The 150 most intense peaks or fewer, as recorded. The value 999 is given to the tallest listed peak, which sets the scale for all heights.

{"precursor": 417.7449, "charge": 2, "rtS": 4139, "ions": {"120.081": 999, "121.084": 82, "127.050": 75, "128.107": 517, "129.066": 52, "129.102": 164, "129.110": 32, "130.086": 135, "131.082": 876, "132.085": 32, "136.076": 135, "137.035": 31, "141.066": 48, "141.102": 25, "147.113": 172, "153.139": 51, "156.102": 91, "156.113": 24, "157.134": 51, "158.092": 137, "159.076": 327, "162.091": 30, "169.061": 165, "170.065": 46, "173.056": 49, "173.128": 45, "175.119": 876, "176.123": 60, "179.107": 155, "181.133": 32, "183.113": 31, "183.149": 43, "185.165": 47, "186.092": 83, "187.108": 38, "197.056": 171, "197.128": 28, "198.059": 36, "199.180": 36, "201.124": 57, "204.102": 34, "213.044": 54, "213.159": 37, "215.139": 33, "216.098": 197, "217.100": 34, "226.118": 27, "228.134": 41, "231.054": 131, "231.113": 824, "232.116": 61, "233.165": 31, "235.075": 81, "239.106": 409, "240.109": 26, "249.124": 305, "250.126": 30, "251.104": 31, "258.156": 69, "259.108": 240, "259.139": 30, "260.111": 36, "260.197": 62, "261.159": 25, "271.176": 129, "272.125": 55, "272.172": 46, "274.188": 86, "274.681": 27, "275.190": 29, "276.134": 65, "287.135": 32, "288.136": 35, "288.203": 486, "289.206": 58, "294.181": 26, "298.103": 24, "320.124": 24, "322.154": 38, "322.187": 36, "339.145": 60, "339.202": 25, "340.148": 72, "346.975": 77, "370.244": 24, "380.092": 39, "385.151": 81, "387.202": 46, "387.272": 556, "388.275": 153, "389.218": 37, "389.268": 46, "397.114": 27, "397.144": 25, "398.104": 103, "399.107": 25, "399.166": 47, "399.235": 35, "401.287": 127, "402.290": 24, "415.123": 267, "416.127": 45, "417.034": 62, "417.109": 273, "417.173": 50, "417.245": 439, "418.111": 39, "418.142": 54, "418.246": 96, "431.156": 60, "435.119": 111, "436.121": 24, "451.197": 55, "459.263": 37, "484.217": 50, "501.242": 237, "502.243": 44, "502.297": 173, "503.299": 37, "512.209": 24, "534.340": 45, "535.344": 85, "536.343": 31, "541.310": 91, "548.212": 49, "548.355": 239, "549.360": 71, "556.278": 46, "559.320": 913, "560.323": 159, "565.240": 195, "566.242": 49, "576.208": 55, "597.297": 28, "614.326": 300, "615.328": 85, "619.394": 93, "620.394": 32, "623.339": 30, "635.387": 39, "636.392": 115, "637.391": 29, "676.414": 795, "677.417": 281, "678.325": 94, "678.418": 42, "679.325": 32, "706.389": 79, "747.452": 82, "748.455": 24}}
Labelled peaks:
175.119	y(1)
288.203	y(2)
401.287	y(3)
548.355	y(4)
274.681	y(4)^2+
619.394	y(5)
676.414	y(6)
747.452	y(7)
159.076	b(2)
216.098	b(3)
287.135	b(4)
158.092	y(1)-NH3
271.176	y(2)-NH3
141.066	b(2)-H2O
131.082	a(2)
259.139	a(4)
276.134	int. GAF
389.218	int. GAFL
120.081	immonium F
121.084	immonium F iso1
132.085	a(2) iso1
176.123	y(1) iso1
217.100	b(3) iso1
289.206	y(2) iso1
402.290	y(3) iso1
549.360	y(4) iso1
620.394	y(5) iso1
677.417	y(6) iso1
678.418	y(6) iso2
748.455	y(7) iso1
Likeliest peptide: SAGAFLIR (prob. 0.99)
Modified residues: none | Chemical formula: C38H63N11O10 | Calculated mass: 833.4759 Da | Mass error: -0.8 ppm | Matched intensity: 35% | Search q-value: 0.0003 | Protein's organism: Homo sapiens | Observed mass: 833.475 Da | Specificity: one end was not made by the enzyme

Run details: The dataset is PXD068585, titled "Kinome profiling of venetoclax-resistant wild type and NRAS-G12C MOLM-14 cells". Taxon: Homo sapiens. Conditions of this sample: strain: MOLM-14; material: cells; genotype: NRAS G12C; extract: multiplexed kinase inhibitor bead enrichment. Digestion was done with trypsin. Instrument = Q Exactive HF; fragmentation = HCD.